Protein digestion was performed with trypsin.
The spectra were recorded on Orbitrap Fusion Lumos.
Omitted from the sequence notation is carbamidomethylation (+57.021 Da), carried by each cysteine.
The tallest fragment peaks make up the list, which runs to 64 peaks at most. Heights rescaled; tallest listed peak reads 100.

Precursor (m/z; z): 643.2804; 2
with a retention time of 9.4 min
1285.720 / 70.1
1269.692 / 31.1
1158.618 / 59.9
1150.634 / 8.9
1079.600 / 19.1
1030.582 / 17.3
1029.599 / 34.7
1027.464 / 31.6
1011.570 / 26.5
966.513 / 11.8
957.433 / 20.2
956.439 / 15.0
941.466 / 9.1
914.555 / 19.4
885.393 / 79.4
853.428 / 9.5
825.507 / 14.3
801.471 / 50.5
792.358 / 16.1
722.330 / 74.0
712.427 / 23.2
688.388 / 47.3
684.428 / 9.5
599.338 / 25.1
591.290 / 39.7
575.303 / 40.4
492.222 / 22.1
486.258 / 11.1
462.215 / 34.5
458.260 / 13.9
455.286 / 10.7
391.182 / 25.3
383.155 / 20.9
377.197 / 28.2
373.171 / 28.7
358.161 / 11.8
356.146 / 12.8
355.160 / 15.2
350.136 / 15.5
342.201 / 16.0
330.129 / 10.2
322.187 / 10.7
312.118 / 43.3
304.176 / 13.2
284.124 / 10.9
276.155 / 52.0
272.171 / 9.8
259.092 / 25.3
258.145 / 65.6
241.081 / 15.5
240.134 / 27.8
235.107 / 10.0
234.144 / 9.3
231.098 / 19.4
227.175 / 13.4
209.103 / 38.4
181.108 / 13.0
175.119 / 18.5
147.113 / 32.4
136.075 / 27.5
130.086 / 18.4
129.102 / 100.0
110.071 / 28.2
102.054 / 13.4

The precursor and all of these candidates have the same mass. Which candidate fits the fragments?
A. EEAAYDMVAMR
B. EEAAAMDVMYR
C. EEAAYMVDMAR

C, which is EEAAYMVDMAR. How many b and y ions does each candidate match? 8 for A, 6 for B and 10 for C.

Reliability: very strong, 99%
Ion assignments:
102.054,a1
136.075,immonium Y
175.119,y1
231.098,a2
241.081,b2-H2O
259.092,b2
312.118,b3-H2O
330.129,b3
377.197,y3
383.155,b4-H2O
492.222,y4
591.290,y5
722.330,y6
885.393,y7
956.439,y8
1027.464,y9
Likely interfering peptide: KEDILLLADEK, charge 2, m/z 643.86; its peaks: y1 147.113, b2 258.145, y2 276.155, b3 373.171, y3 391.182, y4 462.215, b4 486.258, y5 575.303, b5 599.338, y6 688.388, b6 712.427, y7 801.471, b7 825.507, y8 914.555, b9 1011.570, y10 1158.618